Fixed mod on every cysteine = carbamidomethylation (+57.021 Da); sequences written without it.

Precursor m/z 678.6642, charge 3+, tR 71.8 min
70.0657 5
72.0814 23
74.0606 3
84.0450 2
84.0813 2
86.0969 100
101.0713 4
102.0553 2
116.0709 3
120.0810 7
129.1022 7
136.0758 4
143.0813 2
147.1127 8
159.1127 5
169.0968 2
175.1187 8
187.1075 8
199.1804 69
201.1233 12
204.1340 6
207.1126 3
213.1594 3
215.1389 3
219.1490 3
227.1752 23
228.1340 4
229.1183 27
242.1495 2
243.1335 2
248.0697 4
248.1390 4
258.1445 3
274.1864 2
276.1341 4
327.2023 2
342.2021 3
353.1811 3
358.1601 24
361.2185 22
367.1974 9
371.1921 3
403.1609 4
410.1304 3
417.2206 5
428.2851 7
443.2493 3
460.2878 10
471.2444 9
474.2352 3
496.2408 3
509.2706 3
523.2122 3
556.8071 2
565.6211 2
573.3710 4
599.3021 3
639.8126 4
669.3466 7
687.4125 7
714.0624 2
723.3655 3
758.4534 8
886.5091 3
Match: LLDQCHAM(ox)GGLVNIEYGK (prob. 90%)
Molecular formula: C87H140N24O28S2 | Calculated mass: 2032.9710 Da | Error: -0.1 ppm | Explained intensity: 63% | Backbone bonds with an ion: 7 of 17 | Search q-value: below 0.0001 | Source protein: Kynurenine 3-monooxygenase (CNAG_06785, J9VK90) | Precursor neutral mass: 2032.971 Da | Residues the ladder does not order: Q4-V12, N13-I14
Explained peaks:
72.0814 → Imm-V
74.0606 → y1++
84.0450 → Imm-E-H2O
84.0813 → Imm-K-NH3
86.0969 → Imm-L/I
101.0713 → Imm-Q
102.0553 → Imm-E
129.1022 → y1-H2O+
136.0758 → Imm-Y
147.1127 → y1+
187.1075 → y2-NH3+
199.1804 → a2+
201.1233 → internal-LD-CO
204.1340 → y2+
213.1594 → internal-LV
215.1389 → internal-IE-CO
227.1752 → b2+
228.1340 → internal-NI
229.1183 → internal-LD
243.1335 → internal-IE
327.2023 → internal-LVN
342.2021 → b3+
353.1811 → y6-H2O++
367.1974 → y3+
496.2408 → y4+
723.3655 → y6+

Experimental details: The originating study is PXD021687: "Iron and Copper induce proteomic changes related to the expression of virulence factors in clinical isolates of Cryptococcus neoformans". The biological material was derived from Cryptococcus neoformans VNI. Sample conditions: strain: clinical isolate 2807 (VNI); material: cytoplasmic protein extract of yeast cells; medium: minimal medium. Cleavage enzyme: trypsin. The experiment used Q Exactive HF as its mass spectrometer.